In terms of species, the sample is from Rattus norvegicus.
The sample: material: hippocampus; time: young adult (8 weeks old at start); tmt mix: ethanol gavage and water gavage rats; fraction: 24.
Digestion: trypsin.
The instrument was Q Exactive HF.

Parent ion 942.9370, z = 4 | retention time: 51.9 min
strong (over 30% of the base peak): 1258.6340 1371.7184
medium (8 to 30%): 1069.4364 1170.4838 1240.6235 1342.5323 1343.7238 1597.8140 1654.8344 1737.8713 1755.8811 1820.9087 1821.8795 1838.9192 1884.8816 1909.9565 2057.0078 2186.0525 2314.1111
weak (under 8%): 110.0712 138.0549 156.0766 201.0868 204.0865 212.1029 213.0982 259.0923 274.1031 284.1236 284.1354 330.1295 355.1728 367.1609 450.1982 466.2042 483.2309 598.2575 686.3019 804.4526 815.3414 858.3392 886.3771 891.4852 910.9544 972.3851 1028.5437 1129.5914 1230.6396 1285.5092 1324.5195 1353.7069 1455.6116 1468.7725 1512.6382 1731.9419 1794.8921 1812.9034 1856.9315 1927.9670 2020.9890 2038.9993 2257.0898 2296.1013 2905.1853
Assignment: (tmtpro)-QATAQSHTEIPEGTTAEEAGIGDTPNMEDQAAGH
Est. probability: 0.98
Molecular formula: C148[13C]7H243N43[15N]2O62S
Mass error: +1.3 ppm
Backbone bonds with an ion: 28 of 33
Protein's organism: Rattus norvegicus
Precursor neutral mass: 3767.719 Da
Specificity: one end was not made by the enzyme
Order taken from the database: Q1-Q5, M27-E28
Assignments: 1371.7184 = b10+, 1258.6340 = b9+, 1069.4364 = y10+, 1838.9192 = b15-H2O+, 1342.5323 = y13+, 1597.8140 = b12+, 1737.8713 = b14-H2O+, 1909.9565 = b16-H2O+, 2314.1111 = b20+, 1654.8344 = b13+, 2057.0078 = b17+, 1240.6235 = b9-H2O+, 1755.8811 = b14+, 1343.7238 = a10+, 2186.0525 = b18+, 1170.4838 = y11+, 1927.9670 = b16+, 1856.9315 = b15+, 1353.7069 = b10-H2O+, 1129.5914 = b8+, 156.0766 = y1+, 1285.5092 = y12+, 213.0982 = y2+, 1324.5195 = y13-H2O+, 2257.0898 = b19+, 598.2575 = y6+, 1512.6382 = y15+, 891.4852 = b6+, 804.4526 = b5+, 858.3392 = y8+, 201.0868 = internal AE, 2038.9993 = b17-H2O+, 2296.1013 = b20-H2O+, 110.0712 = immonium H, 1455.6116 = y14+, 972.3851 = y9+, 1230.6396 = a9+, 212.1029 = internal PN, 355.1728 = y4+, 1028.5437 = b7+, 1468.7725 = b11+, 259.0923 = internal EE, 284.1236 = internal PEG, 284.1354 = y3+, 330.1295 = internal AEE, 483.2309 = y5+, 274.1031 = internal GDT, 466.2042 = y5-NH3+